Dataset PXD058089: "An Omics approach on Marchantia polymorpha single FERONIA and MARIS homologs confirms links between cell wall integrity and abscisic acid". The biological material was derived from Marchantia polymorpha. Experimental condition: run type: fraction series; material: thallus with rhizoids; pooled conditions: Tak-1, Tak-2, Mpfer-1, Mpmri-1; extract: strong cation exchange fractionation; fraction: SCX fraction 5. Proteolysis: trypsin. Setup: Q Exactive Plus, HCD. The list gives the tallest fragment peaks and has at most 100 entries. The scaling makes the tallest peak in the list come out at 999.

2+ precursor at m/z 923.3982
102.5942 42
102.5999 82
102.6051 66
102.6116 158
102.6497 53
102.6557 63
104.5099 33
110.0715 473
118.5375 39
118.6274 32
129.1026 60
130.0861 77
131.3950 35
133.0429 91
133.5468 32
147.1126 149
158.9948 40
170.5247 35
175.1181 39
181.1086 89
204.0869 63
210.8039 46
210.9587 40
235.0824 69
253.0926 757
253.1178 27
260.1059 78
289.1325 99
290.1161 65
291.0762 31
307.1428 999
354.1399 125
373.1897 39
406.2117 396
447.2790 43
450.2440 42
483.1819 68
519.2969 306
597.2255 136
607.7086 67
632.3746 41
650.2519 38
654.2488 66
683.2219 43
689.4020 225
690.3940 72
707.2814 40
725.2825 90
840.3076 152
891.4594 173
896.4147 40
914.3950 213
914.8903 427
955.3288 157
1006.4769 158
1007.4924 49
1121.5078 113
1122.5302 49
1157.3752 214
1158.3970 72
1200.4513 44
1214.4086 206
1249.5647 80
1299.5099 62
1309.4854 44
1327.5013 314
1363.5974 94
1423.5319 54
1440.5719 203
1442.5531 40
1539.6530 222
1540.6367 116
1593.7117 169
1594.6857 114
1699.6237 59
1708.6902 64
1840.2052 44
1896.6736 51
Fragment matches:
307.1428  y2
253.0926  b2
110.0715  H immonium
914.8903  prec-NH3++
406.2117  y3
1327.5013  b13
519.2969  y4
689.4020  y6
1539.6530  b15
1157.3752  b11
914.3950  prec-H2O++
1214.4086  b12
1440.5719  b14
891.4594  y8
1593.7117  y15
1006.4769  y9
955.3288  b9
840.3076  b8
147.1126  y1
597.2255  b5
354.1399  b3
1121.5078  y10
289.1325  y2-H2O
1363.5974  y13
133.0429  C(cam) immonium
725.2825  b7
1249.5647  y12
260.1059  internal-VC[Carbamidomethyl]
130.0861  y1-NH3
235.0824  b2-H2O
483.1819  b4
607.7086  b12++
654.2488  b6
290.1161  y2-NH3
1299.5099  a13
129.1026  y1-H2O
1309.4854  b13-H2O
632.3746  y5
707.2814  b7-H2O
373.1897  internal-LVC[Carbamidomethyl]
Candidate sequences:
- HDTENGADDSDGILVC[Carbamidomethyl]K (99%)
Formula: C73H116N22O32S; Calculated mass: 1844.7847 Da; Explained intensity: 78%; Bonds covered: 14 of 16; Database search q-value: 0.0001; Species: Marchantia polymorpha